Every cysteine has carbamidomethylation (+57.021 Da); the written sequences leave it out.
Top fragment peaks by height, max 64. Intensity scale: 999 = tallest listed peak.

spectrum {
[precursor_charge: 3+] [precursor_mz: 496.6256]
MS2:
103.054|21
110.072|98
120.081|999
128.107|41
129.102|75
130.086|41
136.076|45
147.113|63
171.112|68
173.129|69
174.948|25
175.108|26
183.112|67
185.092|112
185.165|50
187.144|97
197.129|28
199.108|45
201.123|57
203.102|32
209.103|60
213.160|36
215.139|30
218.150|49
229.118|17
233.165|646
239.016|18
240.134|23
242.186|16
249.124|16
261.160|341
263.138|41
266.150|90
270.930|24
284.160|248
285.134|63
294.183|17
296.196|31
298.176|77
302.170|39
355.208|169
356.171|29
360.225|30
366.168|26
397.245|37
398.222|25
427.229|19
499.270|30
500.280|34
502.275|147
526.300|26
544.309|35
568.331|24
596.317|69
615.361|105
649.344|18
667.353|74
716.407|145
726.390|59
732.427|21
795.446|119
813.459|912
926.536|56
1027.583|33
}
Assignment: FLVTTLPTIFHAK
Match confidence: 99%
Modified residues: none
Formula: C73H114N16O17
Mass error: +0.1 ppm
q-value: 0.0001
Identified fragments: 110.072 (imm(H)) | 120.081 (imm(F)) | 129.102 (y(1)-H2O) | 130.086 (y(1)-NH3) | 147.113 (y(1)) | 171.112 (internal-PT-CO) | 175.108 (internal-TT-CO) | 185.092 (internal-TT-H2O) | 185.165 (internal-LV-CO) | 187.144 (internal-TL-CO) | 197.129 (internal-TL-H2O) | 199.108 (internal-PT) | 201.123 (y(2)-NH3) | 203.102 (internal-TT) | 209.103 (internal-HA) | 213.160 (internal-LV) | 215.139 (internal-TL) | 218.150 (y(2)) | 233.165 (a(2)) | 261.160 (b(2)) | 284.160 (internal-VTT-H2O) | 285.134 (internal-FH) | 302.170 (internal-VTT) | 355.208 (y(3)) | 356.171 (internal-FHA) | 360.225 (b(3)) | 398.222 (y(7)-H2O²⁺) | 502.275 (y(4)) | 544.309 (b(5)-H2O) | 596.317 (internal-PTIFH) | 615.361 (y(5)) | 667.353 (internal-PTIFHA) | 716.407 (y(6)) | 795.446 (y(7)-H2O) | 813.459 (y(7)) | 926.536 (y(8)) | 1027.583 (y(9))

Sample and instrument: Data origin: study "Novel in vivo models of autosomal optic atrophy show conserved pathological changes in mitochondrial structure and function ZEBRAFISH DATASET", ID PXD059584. This one is from Danio rerio. Experimental condition: material: larval heads. Proteins were digested with trypsin. The instrument was Q Exactive. Fragment m/z values are singly charged equivalents where a charge could be assigned, and as recorded otherwise.